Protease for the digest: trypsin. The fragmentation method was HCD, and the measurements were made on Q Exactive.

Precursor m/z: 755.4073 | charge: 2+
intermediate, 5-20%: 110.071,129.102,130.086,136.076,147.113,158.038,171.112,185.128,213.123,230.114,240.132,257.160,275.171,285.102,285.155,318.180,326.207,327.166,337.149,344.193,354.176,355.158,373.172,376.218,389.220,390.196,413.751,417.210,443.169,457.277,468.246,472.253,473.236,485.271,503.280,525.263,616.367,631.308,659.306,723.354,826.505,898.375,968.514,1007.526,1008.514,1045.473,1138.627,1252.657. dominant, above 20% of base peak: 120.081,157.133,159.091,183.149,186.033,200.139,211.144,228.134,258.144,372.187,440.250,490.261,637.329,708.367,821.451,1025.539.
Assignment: SGLNIGFLAFNTQK
Confidence: 0.99
Alternatives: none found
Calculated monoisotopic mass: 1508.7987 Da | Matched intensity: 67% | Bonds covered: 11 of 13 | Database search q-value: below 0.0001 | Precursor neutral mass: 1508.800 Da | Order taken from the database: S1-L3
Interpreted peaks: y(1) 147.113; y(2) 275.171; y(3) 376.218; y(4) 490.261; y(5) 637.329; y(6) 708.367; y(7) 821.451; y(8) 968.514; y(9) 1025.539; y(10) 1138.627; y(11) 1252.657; b(3) 258.144; b(4) 372.187; b(5) 485.271; y(1)-H2O 129.102; y(1)-NH3 130.086; y(2)-H2O 257.160; y(4)-H2O 472.253; y(4)-NH3 473.236; y(9)-H2O 1007.526; y(9)-NH3 1008.514; b(3)-H2O 240.132; b(4)-H2O 354.176; b(4)-NH3 355.158; b(5)-NH3 468.246; b(6)-NH3 525.263; a(4) 344.193; a(5) 457.277; int. LA-CO 157.133; int. GL 171.112; int. LA 185.128; int. LN-CO 200.139; int. LN 228.134; int. TQ 230.114; int. GLN 285.155; int. IGF 318.180; int. GFLA 389.220; imm. F 120.081